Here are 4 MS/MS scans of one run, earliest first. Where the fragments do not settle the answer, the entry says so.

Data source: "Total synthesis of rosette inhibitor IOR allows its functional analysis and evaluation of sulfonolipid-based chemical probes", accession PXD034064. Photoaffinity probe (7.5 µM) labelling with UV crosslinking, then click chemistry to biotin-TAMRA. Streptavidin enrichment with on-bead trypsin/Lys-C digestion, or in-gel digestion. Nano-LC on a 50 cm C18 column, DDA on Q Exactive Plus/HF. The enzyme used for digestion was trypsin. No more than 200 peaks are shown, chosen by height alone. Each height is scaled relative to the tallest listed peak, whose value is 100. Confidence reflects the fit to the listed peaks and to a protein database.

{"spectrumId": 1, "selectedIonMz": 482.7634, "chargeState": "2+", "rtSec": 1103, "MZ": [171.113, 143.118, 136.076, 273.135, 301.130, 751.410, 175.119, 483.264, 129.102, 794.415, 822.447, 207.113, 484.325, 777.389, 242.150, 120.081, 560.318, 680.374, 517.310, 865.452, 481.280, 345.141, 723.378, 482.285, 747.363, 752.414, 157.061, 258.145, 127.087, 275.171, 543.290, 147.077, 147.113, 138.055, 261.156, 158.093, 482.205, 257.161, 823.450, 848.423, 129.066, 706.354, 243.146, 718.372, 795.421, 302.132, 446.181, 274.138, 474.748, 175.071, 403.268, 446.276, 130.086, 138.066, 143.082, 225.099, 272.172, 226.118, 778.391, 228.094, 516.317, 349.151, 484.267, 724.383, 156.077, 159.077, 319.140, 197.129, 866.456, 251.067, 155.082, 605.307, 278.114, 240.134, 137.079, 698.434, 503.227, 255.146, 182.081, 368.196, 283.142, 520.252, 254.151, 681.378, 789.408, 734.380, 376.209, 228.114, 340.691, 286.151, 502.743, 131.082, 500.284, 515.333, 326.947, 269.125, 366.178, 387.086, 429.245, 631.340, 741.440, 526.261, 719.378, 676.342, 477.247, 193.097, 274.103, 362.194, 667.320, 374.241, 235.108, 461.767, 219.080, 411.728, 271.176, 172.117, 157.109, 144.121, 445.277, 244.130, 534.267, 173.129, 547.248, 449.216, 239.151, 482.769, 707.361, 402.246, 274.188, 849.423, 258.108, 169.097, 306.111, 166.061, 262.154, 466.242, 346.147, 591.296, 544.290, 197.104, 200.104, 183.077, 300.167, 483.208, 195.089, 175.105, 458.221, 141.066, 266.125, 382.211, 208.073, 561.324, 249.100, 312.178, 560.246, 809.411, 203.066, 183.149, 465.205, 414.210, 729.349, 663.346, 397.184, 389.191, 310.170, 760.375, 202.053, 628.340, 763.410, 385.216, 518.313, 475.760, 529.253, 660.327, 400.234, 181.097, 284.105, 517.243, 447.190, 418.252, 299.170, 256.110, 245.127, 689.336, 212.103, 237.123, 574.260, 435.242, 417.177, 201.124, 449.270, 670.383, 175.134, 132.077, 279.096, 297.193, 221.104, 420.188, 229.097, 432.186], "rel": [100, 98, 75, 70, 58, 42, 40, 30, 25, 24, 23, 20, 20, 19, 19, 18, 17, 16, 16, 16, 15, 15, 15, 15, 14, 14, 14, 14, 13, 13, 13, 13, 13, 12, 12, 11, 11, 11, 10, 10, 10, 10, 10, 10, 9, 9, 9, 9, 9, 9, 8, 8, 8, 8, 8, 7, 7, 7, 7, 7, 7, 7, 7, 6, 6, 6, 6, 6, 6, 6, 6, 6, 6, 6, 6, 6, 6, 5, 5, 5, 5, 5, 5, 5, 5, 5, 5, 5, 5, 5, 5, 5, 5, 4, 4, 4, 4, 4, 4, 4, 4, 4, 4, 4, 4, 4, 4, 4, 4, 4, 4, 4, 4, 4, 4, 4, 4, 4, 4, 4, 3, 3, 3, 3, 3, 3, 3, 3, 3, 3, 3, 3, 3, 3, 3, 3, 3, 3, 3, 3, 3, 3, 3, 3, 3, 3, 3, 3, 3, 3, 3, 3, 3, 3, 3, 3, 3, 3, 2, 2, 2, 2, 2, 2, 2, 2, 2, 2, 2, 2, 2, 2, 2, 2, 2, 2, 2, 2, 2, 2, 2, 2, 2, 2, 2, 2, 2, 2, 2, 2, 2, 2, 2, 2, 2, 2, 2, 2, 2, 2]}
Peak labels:
- 147.113: y1
- 275.171: y2
- 446.276: y3
- 560.318: y4
- 723.378: y5
- 362.194: y5^2
- 794.415: y6
- 865.452: y7
- 171.113: b2
- 242.150: b3
- 129.102: y1-H2O
- 130.086: y1-NH3
- 257.161: y2-H2O
- 258.145: y2-NH3
- 429.245: y3-NH3
- 543.290: y4-NH3
- 706.354: y5-NH3
- 777.389: y6-NH3
- 848.423: y7-NH3
- 143.118: a2
- 349.151: AYN internal
- 414.210: NK(carb)Q internal
- 420.188: AAYN internal
- 449.216: YNK(carb) internal
- 520.252: AYNK(carb) internal
- 136.076: immonium Y
- 137.079: immonium Y+i
- 144.121: a2+i
- 172.117: b2+i
- 544.290: y4-NH3+i
- 561.324: y4+i
- 707.361: y5-NH3+i
- 724.383: y5+i
- 778.391: y6-NH3+i
- 795.421: y6+i
- 849.423: y7-NH3+i
- 866.456: y7+i
Assignment: VAAYNK(carb)QK
P(correct): 90%
Mods: carbamylation on K6 | Cleavages seen: 7 of 7 | Species: Salpingoeca rosetta | Precursor neutral mass: 963.512 Da

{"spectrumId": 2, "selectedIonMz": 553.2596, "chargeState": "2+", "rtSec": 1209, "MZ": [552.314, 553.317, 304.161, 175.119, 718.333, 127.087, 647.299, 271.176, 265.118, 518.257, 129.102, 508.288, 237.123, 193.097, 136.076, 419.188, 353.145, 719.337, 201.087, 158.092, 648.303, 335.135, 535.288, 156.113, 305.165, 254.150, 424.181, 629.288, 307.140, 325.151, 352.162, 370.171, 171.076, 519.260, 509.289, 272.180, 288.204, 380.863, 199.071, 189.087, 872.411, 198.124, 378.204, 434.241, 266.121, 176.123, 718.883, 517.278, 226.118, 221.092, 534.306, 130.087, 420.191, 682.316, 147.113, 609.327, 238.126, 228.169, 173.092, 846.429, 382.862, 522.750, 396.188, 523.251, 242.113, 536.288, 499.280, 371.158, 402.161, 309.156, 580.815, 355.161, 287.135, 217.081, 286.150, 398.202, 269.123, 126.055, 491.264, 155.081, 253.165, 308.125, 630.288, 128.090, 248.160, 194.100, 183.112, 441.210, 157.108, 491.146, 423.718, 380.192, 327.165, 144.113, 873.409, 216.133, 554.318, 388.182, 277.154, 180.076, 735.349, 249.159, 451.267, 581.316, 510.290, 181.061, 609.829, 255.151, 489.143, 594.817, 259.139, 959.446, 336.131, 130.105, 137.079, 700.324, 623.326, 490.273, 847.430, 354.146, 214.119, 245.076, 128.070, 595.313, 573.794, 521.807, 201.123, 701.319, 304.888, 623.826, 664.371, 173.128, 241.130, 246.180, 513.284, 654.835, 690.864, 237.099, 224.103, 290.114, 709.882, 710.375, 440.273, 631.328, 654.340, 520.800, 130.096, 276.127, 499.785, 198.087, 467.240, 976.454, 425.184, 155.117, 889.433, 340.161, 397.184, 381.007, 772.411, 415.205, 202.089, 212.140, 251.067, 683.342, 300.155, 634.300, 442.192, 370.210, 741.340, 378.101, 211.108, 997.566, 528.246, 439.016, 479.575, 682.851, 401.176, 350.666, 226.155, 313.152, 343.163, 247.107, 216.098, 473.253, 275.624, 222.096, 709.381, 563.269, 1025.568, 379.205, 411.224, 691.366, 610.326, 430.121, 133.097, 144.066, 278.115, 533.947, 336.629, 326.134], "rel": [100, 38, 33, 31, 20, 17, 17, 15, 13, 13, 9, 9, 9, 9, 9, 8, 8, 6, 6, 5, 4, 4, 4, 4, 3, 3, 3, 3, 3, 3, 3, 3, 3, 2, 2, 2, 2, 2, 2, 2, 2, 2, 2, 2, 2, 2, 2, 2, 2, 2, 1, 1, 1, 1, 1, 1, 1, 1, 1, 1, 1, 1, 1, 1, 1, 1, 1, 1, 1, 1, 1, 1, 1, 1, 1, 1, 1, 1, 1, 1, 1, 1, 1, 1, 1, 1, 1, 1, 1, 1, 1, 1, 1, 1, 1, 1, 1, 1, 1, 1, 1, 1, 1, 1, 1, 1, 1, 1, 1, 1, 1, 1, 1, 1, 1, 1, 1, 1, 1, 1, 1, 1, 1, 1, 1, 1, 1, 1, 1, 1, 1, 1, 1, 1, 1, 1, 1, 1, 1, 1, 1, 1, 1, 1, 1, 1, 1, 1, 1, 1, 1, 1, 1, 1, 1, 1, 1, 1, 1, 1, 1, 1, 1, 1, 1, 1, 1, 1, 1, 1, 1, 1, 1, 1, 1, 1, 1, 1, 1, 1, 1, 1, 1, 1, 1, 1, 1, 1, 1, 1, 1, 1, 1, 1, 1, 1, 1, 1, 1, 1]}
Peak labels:
- 175.119: y1
- 304.161: y2
- 419.188: y3
- 518.257: y4
- 647.299: y5
- 718.333: y6
- 889.433: y7
- 217.081: b2
- 388.182: b3
- 157.108: y1-H2O
- 158.092: y1-NH3
- 286.150: y2-H2O
- 287.135: y2-NH3
- 401.176: y3-H2O
- 402.161: y3-NH3
- 629.288: y5-H2O
- 700.324: y6-H2O
- 350.666: y6-H2O^2
- 872.411: y7-NH3
- 959.446: y8-NH3
- 199.071: b2-H2O
- 370.171: b3-H2O
- 371.158: b3-NH3
- 441.210: b4-H2O
- 442.192: b4-NH3
- 189.087: a2
- 173.092: AE-CO internal
- 201.087: AE internal
- 241.130: SK(carb)-H2O internal
- 245.076: DE internal
- 259.139: SK(carb) internal
- 300.155: AEV internal
- 176.123: y1+i
- 202.089: AE internal+i
- 305.165: y2+i
- 420.191: y3+i
- 519.260: y4+i
- 630.288: y5-H2O+i
- 648.303: y5+i
- 719.337: y6+i
- 873.409: y7-NH3+i
Assignment: ESK(carb)AEVDER
P(correct): 90%
Mods: carbamylation on K3 | Cleavages seen: 7 of 8 | Species: Salpingoeca rosetta | Precursor neutral mass: 1104.505 Da

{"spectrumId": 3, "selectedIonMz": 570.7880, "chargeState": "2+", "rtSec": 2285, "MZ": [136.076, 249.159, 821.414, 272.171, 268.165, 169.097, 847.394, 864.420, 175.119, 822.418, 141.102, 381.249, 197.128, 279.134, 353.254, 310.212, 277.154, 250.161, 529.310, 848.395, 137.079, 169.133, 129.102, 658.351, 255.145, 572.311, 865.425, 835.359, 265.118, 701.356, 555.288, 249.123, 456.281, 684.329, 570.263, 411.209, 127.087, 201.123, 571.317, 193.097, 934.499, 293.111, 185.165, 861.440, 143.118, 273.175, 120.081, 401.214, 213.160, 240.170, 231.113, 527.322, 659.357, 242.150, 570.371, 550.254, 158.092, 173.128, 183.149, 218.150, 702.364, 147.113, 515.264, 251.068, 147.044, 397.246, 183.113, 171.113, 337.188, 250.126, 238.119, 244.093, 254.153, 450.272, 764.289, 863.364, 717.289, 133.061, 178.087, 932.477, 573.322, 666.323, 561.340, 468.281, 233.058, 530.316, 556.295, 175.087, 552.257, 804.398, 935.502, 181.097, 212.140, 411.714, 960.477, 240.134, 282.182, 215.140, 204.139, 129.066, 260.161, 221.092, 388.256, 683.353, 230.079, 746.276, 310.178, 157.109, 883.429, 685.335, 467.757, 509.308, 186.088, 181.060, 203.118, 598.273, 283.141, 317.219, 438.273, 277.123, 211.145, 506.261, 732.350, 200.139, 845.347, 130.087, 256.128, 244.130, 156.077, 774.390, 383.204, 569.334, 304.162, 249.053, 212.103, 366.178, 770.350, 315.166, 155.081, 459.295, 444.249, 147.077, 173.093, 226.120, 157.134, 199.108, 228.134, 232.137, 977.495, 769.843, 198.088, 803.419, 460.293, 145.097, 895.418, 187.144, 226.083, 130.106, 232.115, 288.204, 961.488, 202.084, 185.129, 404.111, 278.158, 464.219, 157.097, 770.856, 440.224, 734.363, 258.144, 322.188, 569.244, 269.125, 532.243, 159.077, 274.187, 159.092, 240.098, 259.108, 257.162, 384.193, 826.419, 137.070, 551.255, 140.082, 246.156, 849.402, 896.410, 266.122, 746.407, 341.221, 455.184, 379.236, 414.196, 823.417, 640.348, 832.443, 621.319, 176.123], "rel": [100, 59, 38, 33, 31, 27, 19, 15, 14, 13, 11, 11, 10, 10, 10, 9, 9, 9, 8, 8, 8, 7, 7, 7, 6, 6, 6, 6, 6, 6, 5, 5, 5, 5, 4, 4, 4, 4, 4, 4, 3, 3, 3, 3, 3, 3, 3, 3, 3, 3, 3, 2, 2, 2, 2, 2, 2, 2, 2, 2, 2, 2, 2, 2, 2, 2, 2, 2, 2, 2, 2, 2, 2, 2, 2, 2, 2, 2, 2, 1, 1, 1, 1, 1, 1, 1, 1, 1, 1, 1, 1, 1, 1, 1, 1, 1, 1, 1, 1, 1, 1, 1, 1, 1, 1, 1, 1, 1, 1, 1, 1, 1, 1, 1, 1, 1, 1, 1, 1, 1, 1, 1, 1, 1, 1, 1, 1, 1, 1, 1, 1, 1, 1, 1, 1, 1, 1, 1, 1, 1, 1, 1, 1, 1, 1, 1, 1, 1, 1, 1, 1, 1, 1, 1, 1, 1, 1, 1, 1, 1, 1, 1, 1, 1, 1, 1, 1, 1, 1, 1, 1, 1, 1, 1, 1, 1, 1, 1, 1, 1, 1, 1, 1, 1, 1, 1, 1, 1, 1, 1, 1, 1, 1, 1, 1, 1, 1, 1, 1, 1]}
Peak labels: -
Assignment: no reliable match
Precursor neutral mass: 1139.561 Da

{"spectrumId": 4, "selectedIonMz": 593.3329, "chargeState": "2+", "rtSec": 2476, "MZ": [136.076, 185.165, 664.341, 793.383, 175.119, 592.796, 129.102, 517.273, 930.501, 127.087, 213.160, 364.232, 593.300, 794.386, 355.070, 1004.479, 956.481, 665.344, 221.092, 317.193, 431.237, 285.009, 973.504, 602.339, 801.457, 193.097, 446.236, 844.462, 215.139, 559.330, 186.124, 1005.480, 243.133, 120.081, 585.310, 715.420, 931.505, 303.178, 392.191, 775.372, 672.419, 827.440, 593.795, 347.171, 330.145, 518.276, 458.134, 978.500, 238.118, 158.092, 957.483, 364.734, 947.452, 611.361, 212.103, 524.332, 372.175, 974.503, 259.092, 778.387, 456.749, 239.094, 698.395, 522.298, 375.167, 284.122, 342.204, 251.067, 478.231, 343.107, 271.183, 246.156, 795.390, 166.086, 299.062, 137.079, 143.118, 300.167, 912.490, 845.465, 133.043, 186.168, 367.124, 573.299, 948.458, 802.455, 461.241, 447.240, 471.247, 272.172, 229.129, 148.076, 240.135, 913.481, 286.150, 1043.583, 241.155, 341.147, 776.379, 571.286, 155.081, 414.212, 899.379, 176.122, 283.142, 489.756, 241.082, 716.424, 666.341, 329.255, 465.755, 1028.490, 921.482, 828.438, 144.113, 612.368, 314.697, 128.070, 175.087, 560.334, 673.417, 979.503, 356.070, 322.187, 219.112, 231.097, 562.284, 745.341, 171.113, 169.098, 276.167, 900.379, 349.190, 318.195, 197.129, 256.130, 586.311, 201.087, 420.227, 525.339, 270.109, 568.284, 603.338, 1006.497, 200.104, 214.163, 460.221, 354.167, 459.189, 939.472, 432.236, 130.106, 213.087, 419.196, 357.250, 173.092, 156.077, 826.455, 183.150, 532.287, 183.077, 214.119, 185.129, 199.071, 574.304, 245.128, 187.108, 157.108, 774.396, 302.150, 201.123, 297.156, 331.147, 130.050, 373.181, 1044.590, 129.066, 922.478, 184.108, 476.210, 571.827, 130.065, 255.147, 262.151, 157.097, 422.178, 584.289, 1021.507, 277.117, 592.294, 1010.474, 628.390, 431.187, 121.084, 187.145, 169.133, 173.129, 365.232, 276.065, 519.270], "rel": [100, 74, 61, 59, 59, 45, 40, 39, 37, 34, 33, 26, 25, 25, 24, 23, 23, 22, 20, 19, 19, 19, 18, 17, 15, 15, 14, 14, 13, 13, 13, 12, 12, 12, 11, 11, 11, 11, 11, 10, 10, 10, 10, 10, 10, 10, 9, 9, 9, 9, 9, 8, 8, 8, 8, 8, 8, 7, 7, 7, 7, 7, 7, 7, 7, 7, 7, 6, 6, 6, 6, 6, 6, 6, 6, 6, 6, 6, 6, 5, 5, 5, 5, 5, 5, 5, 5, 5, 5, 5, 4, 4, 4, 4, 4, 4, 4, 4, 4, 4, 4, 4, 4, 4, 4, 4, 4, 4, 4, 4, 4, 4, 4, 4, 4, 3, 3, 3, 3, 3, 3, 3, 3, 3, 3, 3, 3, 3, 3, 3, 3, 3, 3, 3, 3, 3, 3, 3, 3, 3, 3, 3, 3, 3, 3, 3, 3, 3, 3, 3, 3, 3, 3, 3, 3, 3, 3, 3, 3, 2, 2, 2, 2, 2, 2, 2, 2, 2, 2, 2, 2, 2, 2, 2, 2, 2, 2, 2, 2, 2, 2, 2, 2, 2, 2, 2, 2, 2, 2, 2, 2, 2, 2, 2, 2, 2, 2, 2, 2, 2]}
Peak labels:
- 175.119: y1
- 303.178: y2
- 431.237: y3
- 602.339: y4
- 715.420: y5
- 844.462: y6
- 973.504: y7
- 213.160: b2
- 342.204: b3
- 471.247: b4
- 157.108: y1-H2O
- 158.092: y1-NH3
- 286.150: y2-NH3
- 414.212: y3-NH3
- 585.310: y4-NH3
- 698.395: y5-NH3
- 826.455: y6-H2O
- 827.440: y6-NH3
- 956.481: y7-NH3
- 185.165: a2
- 354.167: LEE-H2O internal
- 372.175: LEE internal
- 176.122: y1+i
- 186.168: a2+i
- 214.163: b2+i
- 373.181: LEE internal+i
- 432.236: y3+i
- 586.311: y4-NH3+i
- 603.338: y4+i
- 716.424: y5+i
- 828.438: y6-NH3+i
- 845.465: y6+i
- 957.483: y7-NH3+i
- 974.503: y7+i
Assignment: VLEEIK(carb)QQR
P(correct): 90%
Mods: carbamylation on K6 | Cleavages seen: 7 of 8 | Species: Salpingoeca rosetta | Precursor neutral mass: 1184.651 Da